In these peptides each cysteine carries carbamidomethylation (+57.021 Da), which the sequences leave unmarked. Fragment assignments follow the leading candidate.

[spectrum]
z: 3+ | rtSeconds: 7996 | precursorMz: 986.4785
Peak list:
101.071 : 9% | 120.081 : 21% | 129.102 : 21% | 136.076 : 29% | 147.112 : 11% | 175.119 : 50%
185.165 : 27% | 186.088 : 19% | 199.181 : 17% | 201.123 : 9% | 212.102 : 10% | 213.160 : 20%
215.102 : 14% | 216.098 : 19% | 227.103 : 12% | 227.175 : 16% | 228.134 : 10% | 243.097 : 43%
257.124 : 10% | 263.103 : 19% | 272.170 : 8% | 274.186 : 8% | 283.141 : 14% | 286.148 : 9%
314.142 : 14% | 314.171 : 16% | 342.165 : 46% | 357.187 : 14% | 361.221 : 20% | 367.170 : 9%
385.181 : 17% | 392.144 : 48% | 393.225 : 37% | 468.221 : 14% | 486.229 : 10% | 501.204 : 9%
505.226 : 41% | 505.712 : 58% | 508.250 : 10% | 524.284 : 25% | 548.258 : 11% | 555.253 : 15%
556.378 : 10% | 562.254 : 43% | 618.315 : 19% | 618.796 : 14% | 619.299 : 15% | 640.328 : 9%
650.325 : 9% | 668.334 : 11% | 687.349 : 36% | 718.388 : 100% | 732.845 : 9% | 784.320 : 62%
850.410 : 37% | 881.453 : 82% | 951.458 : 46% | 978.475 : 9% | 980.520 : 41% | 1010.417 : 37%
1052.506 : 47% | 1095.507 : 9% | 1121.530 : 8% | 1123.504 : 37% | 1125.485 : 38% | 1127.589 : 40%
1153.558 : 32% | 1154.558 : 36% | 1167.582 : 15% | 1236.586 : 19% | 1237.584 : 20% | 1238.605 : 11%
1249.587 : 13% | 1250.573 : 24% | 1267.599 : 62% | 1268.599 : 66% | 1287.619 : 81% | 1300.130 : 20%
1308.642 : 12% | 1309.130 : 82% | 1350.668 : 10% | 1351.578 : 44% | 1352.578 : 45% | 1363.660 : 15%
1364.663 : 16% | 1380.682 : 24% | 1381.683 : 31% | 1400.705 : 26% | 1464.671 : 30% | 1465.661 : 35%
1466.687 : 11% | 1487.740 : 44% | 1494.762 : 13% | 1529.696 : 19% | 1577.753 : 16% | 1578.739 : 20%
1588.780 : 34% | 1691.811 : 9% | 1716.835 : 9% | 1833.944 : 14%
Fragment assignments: 175.119 is y1 +R, 274.186 is y2 +V, 361.221 is y3 +S, 524.284 is y4 +Y, 687.349 is y5 +Y, 850.410 is y6 +Y, 951.458 is y7 +T, 1052.506 is y8 +T, 1153.558 is y9 +T, 1267.599 is y10 +N, 1380.682 is y11 +L, 1308.642 is y22++, 243.097 is b2 +[Formyl]-DV, 342.165 is b3 +V, 1125.485 is b10, 1351.578 is b12 +PE, 1464.671 is b13 +I, 732.845 is b13++, 1577.753 is b14 +I, 1249.587 is y10-H2O, 1250.573 is y10-NH3, 1363.660 is y11-NH3, 1300.130 is y22-NH3++, 215.102 is a2, 314.171 is a3, 501.204 is int DNRD, 136.076 is immonium Y, 1154.558 is y9 M+1, 1268.599 is y10 M+1, 1352.578 is b12 M+1, 1364.663 is y11-NH3 M+1, 1381.683 is y11 M+1
Matches:
- [Formyl]-DVVPADNRDDPEIILNTTTYYYSVR [0.80]

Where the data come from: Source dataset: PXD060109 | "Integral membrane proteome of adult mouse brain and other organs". Organism: Mus musculus. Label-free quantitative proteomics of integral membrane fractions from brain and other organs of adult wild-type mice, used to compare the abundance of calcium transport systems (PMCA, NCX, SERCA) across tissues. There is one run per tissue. Sample conditions: genotype: wild type; material: skeletal muscle; extract: integral membrane fraction (carbonate-extracted); time: adult. Peptides were generated by digestion with trypsin.